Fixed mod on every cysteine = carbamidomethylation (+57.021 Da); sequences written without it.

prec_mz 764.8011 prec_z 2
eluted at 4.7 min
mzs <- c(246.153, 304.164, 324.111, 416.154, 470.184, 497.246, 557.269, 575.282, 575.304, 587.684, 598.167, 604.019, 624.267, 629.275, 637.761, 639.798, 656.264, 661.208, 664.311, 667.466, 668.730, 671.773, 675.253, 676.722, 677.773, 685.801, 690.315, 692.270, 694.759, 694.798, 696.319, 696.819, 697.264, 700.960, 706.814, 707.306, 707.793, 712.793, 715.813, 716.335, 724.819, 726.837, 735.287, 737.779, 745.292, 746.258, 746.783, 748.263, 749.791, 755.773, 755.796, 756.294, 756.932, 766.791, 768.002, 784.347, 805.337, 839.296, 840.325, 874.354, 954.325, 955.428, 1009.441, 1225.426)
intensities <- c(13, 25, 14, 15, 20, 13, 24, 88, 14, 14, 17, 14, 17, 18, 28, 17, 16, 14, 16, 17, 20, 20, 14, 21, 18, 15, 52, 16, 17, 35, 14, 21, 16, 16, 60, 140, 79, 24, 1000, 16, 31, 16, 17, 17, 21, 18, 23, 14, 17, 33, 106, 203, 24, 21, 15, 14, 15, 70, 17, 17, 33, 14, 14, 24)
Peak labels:
- y(2), 304.164
- b(2), 324.111
- b(5)-H3PO4, 497.246
- y(4)-H2O, 557.269
- y(4), 575.282
- y(11)-H3PO4²⁺, 637.761
- y(5), 690.315
- prec-H3PO4²⁺, 715.813
- prec-H2O²⁺, 755.796
- prec-NH3²⁺, 756.294
- y(6), 805.337
- b(7), 839.296
- b(8), 954.325
- b(10), 1225.426
Ranked matches:
1. RS(+79.97)PSSEDDRDER	tentative, 60%
2. RSPSS(+79.97)EDDRDER	doubtful, 20%
3. RSPS(+79.97)SEDDRDER	doubtful, 20%
These differ only in where the modification sits.
From protein: Katanin p80 WD40 repeat-containing subunit B1 (KATNB1, Q9BVA0) | Protein positions: 359-370 | Observed mass: 1527.588 Da

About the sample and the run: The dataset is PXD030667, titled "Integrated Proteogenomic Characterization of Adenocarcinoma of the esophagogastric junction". Sample source (organism): Homo sapiens. Cleaved with trypsin. For these measurements the instrument was autoflex.